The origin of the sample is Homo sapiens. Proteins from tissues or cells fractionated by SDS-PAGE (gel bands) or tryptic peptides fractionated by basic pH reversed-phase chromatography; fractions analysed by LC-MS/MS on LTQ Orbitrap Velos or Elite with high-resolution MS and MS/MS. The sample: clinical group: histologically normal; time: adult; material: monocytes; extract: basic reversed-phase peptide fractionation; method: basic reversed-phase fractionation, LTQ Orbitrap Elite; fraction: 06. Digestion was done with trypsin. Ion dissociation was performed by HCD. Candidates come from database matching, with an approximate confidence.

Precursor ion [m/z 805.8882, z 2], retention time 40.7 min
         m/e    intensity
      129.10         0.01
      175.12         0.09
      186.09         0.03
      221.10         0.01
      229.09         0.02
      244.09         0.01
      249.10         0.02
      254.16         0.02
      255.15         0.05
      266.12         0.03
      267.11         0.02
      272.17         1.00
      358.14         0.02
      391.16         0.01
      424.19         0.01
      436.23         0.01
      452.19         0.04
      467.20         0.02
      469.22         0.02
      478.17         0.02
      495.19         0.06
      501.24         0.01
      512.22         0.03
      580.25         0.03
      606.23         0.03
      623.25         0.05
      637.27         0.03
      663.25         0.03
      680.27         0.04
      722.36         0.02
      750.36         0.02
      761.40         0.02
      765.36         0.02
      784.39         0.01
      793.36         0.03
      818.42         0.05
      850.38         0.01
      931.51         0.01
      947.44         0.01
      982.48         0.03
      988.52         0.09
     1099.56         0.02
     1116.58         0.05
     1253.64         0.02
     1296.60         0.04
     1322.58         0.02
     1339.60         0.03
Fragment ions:
  175.12 y(1)
  186.09 internal QG
  229.09 b(2)
  244.09 internal NE
  249.10 internal EH-H2O
  254.16 y(2)-H2O
  255.15 y(2)-NH3
  266.12 internal HQ
  267.11 internal EH
  272.17 y(2)
  358.14 b(3)
  436.23 internal HQGI
  452.19 internal EHQG
  467.20 a(4)
  478.17 b(4)-NH3
  495.19 b(4)
  501.24 y(4)
  606.23 b(5)-NH3
  623.25 b(5)
  663.25 b(6)-NH3
  680.27 b(6)
  761.40 y(6)
  793.36 b(7)
  818.42 y(7)
  850.38 b(8)
  931.51 y(8)
  988.52 y(9)
  1099.56 y(10)-NH3
  1116.58 y(10)
  1253.64 y(11)
  1322.58 b(12)-NH3
  1339.60 b(12)
Call: [Carbamyl]-ANEHQGIGFLNDPR, very high
Mods: carbamylation on the N-terminus
Elemental formula: C68H103N23O23
Theoretical neutral mass: 1609.7597 Da
Intensity explained: 87%
Bond coverage: 10 of 13
Source protein: Regulator of nonsense transcripts 1 (UPF1, Q92900)
Location: 855-868
Precursor neutral mass: 1609.762 Da
Order not shown by the fragments: A1-N2, F9-L10, N11-D12